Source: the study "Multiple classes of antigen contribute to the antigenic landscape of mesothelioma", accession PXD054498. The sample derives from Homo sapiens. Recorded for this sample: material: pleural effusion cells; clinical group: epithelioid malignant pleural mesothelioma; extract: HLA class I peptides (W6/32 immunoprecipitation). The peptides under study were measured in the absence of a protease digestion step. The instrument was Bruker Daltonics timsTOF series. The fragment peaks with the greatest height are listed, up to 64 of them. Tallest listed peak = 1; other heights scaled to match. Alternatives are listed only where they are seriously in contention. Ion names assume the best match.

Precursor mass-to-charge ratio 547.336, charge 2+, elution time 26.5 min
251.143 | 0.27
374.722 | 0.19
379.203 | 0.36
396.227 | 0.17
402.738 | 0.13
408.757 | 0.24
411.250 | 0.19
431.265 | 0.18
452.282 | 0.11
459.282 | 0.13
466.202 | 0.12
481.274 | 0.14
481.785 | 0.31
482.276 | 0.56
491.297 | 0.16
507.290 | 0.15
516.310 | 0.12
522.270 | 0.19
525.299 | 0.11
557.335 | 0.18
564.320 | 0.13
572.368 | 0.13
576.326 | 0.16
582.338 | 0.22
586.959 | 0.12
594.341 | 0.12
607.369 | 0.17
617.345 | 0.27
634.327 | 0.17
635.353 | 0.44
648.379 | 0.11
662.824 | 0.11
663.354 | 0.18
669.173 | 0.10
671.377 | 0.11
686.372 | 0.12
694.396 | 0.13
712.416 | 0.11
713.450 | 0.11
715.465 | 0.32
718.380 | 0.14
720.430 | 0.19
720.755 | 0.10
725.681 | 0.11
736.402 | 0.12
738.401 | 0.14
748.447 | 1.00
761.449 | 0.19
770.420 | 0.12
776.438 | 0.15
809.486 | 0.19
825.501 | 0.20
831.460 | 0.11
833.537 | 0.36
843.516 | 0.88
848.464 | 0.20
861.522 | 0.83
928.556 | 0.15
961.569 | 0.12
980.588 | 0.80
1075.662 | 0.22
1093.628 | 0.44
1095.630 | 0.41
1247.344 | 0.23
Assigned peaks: 715.465 [y6] | 843.516 [y7 +Q] | 980.588 [y8 +H] | 251.143 [b2 +LH] | 379.203 [b3 +Q] | 507.290 [b4 +K] | 635.353 [b5 +Q] | 748.447 [b6 +L] | 374.722 [b6^2] | 861.522 [b7 +L] | 431.265 [b7^2] | 481.785 [b8^2 +T] | 825.501 [y7-18] | 482.276 [y8-17^2] | 617.345 [b5-18] | 522.270 [int HQKQ]
Best candidate: LHQKQLLTL, very high
Mods: none | Calculated monoisotopic mass: 1092.6655 Da | Explained intensity: 47% | Backbone bonds with an ion: 8 of 8 | Protein's organism: Homo sapiens | Neutral mass: 1092.657 Da